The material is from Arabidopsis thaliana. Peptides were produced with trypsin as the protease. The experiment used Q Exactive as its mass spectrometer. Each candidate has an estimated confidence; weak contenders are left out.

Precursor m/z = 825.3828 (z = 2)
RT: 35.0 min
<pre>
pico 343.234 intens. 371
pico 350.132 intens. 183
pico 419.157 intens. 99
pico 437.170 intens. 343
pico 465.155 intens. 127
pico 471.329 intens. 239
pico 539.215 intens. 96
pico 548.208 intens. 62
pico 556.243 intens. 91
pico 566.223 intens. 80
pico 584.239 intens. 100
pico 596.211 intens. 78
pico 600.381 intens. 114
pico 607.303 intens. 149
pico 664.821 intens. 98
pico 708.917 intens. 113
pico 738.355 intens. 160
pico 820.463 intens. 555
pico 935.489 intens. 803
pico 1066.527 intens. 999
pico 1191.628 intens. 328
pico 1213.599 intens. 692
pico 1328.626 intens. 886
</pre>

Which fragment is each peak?
1066.53 (y9+) | 1328.63 (y11+) | 935.49 (y8+) | 1213.60 (y10+) | 820.46 (y7+) | 343.23 (y3+) | 437.17 (b4+) | 471.33 (y4+) | 738.36 (y12++) | 607.30 (y10++) | 600.38 (y5+) | 584.24 (b5+) | 419.16 (b4-H2O+) | 664.82 (y11++) | 556.24 (a5+) | 566.22 (b5-H2O+)

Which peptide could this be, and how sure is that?
SSFDFMDGYEKPVK, 99%

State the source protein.
Granule-bound starch synthase 1, chloroplastic/amyloplastic (GBSS1, Q9MAQ0), residues 289 to 302; it is shared, with other genes numbering 1.

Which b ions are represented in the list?
b4 and b5.

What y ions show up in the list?
y3, y4, y5, y7, y8, y9, y10, y11 and y12.

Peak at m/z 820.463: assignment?
m/z 820.463 represents y7+, namely the last 7 residues (GYEKPVK), charge 1+.